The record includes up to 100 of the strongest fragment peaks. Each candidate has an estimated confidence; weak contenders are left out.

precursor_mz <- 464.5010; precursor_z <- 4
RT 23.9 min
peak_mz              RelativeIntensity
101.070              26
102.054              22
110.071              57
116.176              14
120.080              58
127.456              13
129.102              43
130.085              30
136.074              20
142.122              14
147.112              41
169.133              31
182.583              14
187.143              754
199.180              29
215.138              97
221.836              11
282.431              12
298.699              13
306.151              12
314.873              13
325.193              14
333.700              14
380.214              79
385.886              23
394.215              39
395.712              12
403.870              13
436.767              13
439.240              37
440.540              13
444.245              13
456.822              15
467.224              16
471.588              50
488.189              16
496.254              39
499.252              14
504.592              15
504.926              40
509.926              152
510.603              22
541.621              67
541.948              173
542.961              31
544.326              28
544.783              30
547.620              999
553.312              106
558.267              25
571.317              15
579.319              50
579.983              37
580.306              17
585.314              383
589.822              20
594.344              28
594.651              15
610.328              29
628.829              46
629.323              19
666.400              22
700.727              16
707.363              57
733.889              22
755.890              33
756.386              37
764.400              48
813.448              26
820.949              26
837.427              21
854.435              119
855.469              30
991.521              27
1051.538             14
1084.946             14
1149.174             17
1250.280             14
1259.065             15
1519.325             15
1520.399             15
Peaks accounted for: y1 (147.112); y6 (707.363); y7 (854.435); y8(2+) (496.254); y9(2+) (544.783); y10(2+) (580.306); y11(2+) (628.829); y12(3+) (471.588); y13(2+) (764.400); y13(3+) (509.926); y14(3+) (547.620); y15(3+) (585.314); y15(4+) (439.240); b2 (215.138); y1-H2O (129.102); y1-NH3 (130.085); a2 (187.143); E immonium (102.054); H immonium (110.071); F immonium (120.080)
First choice: TLIDRPAPHFERTSSK 99%
PTMs: none
Molecular formula: C81H131N25O25
Precursor mass error: +0.1 ppm
Protein: Band 4.1-like protein 2 (EPB41L2, O43491)
Location: 530-545
Order not fixed by the main ion series: E11-S15

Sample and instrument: Species of origin: Homo sapiens. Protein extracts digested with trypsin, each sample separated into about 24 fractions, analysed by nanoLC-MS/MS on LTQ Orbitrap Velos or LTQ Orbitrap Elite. Which fragmentation method? HCD.